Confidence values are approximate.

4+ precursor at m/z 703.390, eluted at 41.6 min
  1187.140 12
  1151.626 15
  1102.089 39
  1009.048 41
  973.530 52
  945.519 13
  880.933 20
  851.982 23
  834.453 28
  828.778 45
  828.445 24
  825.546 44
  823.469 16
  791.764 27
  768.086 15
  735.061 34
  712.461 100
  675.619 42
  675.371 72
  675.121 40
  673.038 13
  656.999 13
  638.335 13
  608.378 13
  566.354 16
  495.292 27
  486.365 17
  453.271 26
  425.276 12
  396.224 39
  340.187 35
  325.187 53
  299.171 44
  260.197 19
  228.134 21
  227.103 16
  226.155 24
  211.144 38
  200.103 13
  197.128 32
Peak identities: 197.13 = internal-PV, 200.10 = internal-QA, 211.14 = b2, 226.16 = internal-PK, 227.10 = internal-PE, 228.13 = internal-VQ, 260.20 = y2, 299.17 = internal-VQA, 325.19 = internal-PVQ, 340.19 = internal-LPE, 396.22 = internal-PVQA, 453.27 = internal-LPEL, 486.37 = y4, 495.29 = internal-PVQAV, 566.35 = internal-PELLL, 608.38 = b6, 673.04 = y18+++, 675.12 = y24++++, 675.37 = y24++++ isotope, 675.62 = y24++++ 2nd isotope, 712.46 = y6, 735.06 = y19+++, 768.09 = y20+++, 791.76 = y21+++, 823.47 = y14++, 825.55 = y7, 834.45 = y22+++, 851.98 = y15++, 880.93 = b16++, 973.53 = y17++, 1009.05 = y18++, 1102.09 = y19++, 1151.63 = y20++, 1187.14 = y21++
Best match: IPVQAVWAGWGH(cam)ASENPKLPELLLK
Match probability: 0.40
Next best: IPVQAVWAGWGHASE(cam)NPKLPELLLK [0.20]; IPVQAVWAGWGHASENPK(cam)LPELLLK [0.10]

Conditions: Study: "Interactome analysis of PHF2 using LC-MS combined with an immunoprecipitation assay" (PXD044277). The sample was taken from Homo sapiens. Protease for the digest: trypsin. The fragmentation method was HCD, and the measurements were made on Q Exactive.